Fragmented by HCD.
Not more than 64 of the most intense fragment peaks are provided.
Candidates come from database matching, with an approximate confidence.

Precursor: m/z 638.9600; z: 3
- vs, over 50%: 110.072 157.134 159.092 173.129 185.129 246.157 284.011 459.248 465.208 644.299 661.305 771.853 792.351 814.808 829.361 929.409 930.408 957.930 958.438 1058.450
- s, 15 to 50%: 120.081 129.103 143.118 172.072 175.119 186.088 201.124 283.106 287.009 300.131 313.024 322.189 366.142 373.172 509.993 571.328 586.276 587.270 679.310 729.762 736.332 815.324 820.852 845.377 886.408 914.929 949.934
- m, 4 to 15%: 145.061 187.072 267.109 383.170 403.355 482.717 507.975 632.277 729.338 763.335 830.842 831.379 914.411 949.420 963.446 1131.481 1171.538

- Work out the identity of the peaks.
  110.072: imm. H
120.081: imm. F
145.061: b2
159.092: imm. W
175.119: y1
186.088: AN internal
187.072: DA internal
267.109: EH internal
322.189: y2
373.172: b4
459.248: y3
465.208: y7 2+
586.276: y9 2+
661.305: y5
679.310: y10 2+
736.332: y11 2+
763.335: y12-NH3 2+
771.853: y12 2+
792.351: y6
820.852: y13-NH3 2+
829.361: y13 2+
914.411: y15 2+
929.409: y7
930.408: y7 M+1
957.930: precursor 2+
958.438: precursor 2+ M+1
1058.450: y8
1171.538: y9

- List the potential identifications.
  SGLDANWLEHMSDHFR, 0.99